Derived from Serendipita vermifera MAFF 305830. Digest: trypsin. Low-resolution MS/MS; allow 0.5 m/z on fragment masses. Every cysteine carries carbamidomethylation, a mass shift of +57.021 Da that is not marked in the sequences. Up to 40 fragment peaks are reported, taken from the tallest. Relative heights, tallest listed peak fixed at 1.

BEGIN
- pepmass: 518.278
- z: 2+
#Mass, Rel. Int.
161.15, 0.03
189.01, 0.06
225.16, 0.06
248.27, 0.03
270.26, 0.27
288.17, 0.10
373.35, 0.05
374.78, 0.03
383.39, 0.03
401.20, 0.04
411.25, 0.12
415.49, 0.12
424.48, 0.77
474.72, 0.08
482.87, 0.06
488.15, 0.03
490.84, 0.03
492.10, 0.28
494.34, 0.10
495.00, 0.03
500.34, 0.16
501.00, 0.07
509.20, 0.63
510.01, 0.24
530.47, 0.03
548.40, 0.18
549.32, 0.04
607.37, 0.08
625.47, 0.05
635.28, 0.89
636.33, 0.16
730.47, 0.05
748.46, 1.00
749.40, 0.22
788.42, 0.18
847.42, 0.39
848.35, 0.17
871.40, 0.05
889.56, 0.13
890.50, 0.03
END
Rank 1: STVLSHYTK, probability 0.99
Modifications: none
Explained intensity: 85%
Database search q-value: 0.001
Protein match: Lysine-specific metallo-endopeptidase domain-containing protein (M408DRAFT_60879, A0A0C3BNI3)
Residues whose order the peaks leave open: none
Assigned peaks: 748.46 -> y6, 635.28 -> y5, 424.48 -> y7++, 509.20 -> parent-H2O++, 847.42 -> y7, 270.26 -> b3-H2O, 749.40 -> y6 iso1, 788.42 -> b7, 548.40 -> y4, 848.35 -> y7 iso1, 636.33 -> y5 iso1, 889.56 -> b8, 411.25 -> y3, 415.49 -> y7-H2O++, 288.17 -> b3, 607.37 -> b6-H2O, 474.72 -> y8++, 189.01 -> b2, 871.40 -> b8-H2O, 373.35 -> a4, 625.47 -> b6, 730.47 -> y6-H2O, 401.20 -> b4, 549.32 -> y4 iso1, 530.47 -> y4-H2O, 248.27 -> y2, 890.50 -> b8 iso1, 374.78 -> y6++, 161.15 -> a2, 383.39 -> b4-H2O, 488.15 -> b5